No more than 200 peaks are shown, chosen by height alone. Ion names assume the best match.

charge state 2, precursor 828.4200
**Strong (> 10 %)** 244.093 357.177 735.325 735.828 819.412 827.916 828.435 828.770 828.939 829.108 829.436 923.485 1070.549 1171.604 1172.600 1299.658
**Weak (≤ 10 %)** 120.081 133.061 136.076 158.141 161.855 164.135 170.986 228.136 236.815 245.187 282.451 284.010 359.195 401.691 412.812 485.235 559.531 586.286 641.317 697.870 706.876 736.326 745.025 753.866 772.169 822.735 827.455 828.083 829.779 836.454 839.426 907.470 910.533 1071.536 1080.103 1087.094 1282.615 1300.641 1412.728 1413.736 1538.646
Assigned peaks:
245.187  y2
836.454  y7
923.485  y8
1070.549  y9
1171.604  y10
1299.658  y11
1412.728  y12
706.876  y12^2
244.093  b2
357.177  b3
485.235  b4
586.286  b5
1282.615  y11-NH3
697.870  y12-H2O^2
753.866  b13-H2O^2
819.412  p-H2O^2
120.081  immonium F
1172.600  y10 isotope
1413.736  y12 isotope
Best candidate: DQLQTFSEEHPVLL
Estimated confidence: 0.99
Formula: C74H114N18O25; Precursor neutral mass: 1654.825 Da; Order taken from the database: D1-Q2, E8-V12

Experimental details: Species sampled: Homo sapiens. Dissociation method: HCD.